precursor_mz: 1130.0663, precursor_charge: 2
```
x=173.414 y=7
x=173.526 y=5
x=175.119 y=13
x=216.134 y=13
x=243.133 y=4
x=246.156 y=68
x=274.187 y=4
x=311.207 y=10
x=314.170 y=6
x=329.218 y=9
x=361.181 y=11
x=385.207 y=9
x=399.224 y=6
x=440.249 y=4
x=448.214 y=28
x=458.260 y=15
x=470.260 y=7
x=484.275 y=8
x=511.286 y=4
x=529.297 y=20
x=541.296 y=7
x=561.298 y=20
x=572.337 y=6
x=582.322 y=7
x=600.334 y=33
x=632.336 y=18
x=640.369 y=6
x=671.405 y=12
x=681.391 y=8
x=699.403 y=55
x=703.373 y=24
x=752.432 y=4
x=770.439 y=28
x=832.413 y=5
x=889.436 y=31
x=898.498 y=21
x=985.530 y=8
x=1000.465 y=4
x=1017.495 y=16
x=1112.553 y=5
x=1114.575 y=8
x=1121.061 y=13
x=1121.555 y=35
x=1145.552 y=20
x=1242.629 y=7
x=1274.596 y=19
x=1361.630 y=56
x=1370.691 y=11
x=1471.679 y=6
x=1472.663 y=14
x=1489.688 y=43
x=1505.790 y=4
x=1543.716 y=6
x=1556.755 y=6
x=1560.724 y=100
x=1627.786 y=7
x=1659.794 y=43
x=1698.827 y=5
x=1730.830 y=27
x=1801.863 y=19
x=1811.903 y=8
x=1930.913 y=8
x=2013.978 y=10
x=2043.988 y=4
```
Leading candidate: SKLEAAVAQSEQQGEAALSDAR
Confidence: very high, 99%
Modifications: none | Elemental formula: C92H155N29O37 | Monoisotopic mass: 2258.1139 Da | Precursor mass error: +1.8 ppm | Backbone bonds with an ion: 20 of 21 | Observed mass: 2258.118 Da | Peptide ends: one end was not made by the enzyme | Residues the ladder does not order: S1-K2
Fragment matches:
```
x=173.414 y=7 ?
x=173.526 y=5 ?
x=175.119 y=13 y(1)+
x=216.134 y=13 b(2)+
x=243.133 y=4 internal-LE
x=246.156 y=68 y(2)+
x=274.187 y=4 ?
x=311.207 y=10 b(3)-H2O+
x=314.170 y=6 internal-LEA
x=329.218 y=9 b(3)+
x=361.181 y=11 y(3)+
x=385.207 y=9 internal-LEAA
x=399.224 y=6 ?
x=440.249 y=4 b(4)-H2O+
x=448.214 y=28 y(4)+
x=458.260 y=15 b(4)+
x=470.260 y=7 ?
x=484.275 y=8 ?
x=511.286 y=4 b(5)-H2O+
x=529.297 y=20 b(5)+
x=541.296 y=7 ?
x=561.298 y=20 y(5)+
x=572.337 y=6 a(6)+
x=582.322 y=7 b(6)-H2O+
x=600.334 y=33 b(6)+
x=632.336 y=18 y(6)+
x=640.369 y=6 ?
x=671.405 y=12 a(7)+
x=681.391 y=8 b(7)-H2O+
x=699.403 y=55 b(7)+
x=703.373 y=24 y(7)+
x=752.432 y=4 b(8)-H2O+
x=770.439 y=28 b(8)+
x=832.413 y=5 y(8)+
x=889.436 y=31 y(9)+
x=898.498 y=21 b(9)+
x=985.530 y=8 b(10)+
x=1000.465 y=4 y(10)-NH3+
x=1017.495 y=16 y(10)+
x=1112.553 y=5 ?
x=1114.575 y=8 b(11)+
x=1121.061 y=13 precursor-H2O++
x=1121.555 y=35 precursor-NH3++
x=1145.552 y=20 y(11)+
x=1242.629 y=7 b(12)+
x=1274.596 y=19 y(12)+
x=1361.630 y=56 y(13)+
x=1370.691 y=11 b(13)+
x=1471.679 y=6 y(14)-H2O+
x=1472.663 y=14 y(14)-NH3+
x=1489.688 y=43 y(14)+
x=1505.790 y=4 ?
x=1543.716 y=6 ?
x=1556.755 y=6 b(15)+
x=1560.724 y=100 y(15)+
x=1627.786 y=7 b(16)+
x=1659.794 y=43 y(16)+
x=1698.827 y=5 b(17)+
x=1730.830 y=27 y(17)+
x=1801.863 y=19 y(18)+
x=1811.903 y=8 b(18)+
x=1930.913 y=8 y(19)+
x=2013.978 y=10 b(20)+
x=2043.988 y=4 y(20)+
```

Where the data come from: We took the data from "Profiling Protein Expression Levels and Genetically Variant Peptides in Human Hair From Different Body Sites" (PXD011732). Organism of origin: Homo sapiens. The proteins had been digested by trypsin. How were the spectra acquired? On Q Exactive, using HCD.